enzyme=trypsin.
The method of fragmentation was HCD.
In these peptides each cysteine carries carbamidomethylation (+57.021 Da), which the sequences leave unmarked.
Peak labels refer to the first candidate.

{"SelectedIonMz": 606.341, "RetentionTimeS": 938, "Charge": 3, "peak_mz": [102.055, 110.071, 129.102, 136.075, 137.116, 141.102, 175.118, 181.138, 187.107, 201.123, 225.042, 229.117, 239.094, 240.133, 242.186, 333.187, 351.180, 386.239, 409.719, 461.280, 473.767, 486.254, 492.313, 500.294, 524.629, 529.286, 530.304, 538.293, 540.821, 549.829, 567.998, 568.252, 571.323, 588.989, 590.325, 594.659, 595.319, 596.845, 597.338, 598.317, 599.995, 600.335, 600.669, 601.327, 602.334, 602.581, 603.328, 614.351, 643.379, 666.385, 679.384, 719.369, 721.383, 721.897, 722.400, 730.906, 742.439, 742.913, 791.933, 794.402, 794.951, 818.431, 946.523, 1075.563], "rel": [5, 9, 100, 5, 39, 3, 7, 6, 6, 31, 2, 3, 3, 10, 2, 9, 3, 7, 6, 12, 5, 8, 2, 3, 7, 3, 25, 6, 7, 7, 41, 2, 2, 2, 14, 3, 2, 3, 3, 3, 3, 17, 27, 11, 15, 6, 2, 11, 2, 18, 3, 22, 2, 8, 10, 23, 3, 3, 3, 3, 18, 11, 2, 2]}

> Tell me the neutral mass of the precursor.
1816.001 Da, calculated as (m/z − 1.00728) × 3.

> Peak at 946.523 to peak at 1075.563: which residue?
Difference 129.040, in line with glutamate (E) (residue mass 129.043).

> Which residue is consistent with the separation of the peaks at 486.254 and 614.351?
A gap of 128.097 fits lysine (K), residue mass 128.095.

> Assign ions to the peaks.
y1 175.12
y3 333.19
y4 461.28
y5 590.33
y6 719.37
y7 818.43
y7++ 409.72
y8 946.52
y8++ 473.77
y9 1075.56
y9++ 538.29
y10++ 602.33
y11++ 666.39
y12++ 730.91
y13++ 794.95
y13+++ 530.30
y14+++ 568.00
b2 229.12
b4 486.25
b5 614.35
b6 742.44
b8++ 500.29
b9++ 549.83
b12++ 742.91
y6-H2O++ 351.18
y9-H2O++ 529.29
y12-H2O++ 721.90
y12-NH3++ 722.40
b9-H2O++ 540.82
a2 201.12
parent-H2O+++ 600.34
parent-NH3+++ 600.67
LK internal 242.19
KEK internal 386.24
E immonium 102.06

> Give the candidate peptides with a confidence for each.
DLKEKKEKVEEKASR
Confidence: 99%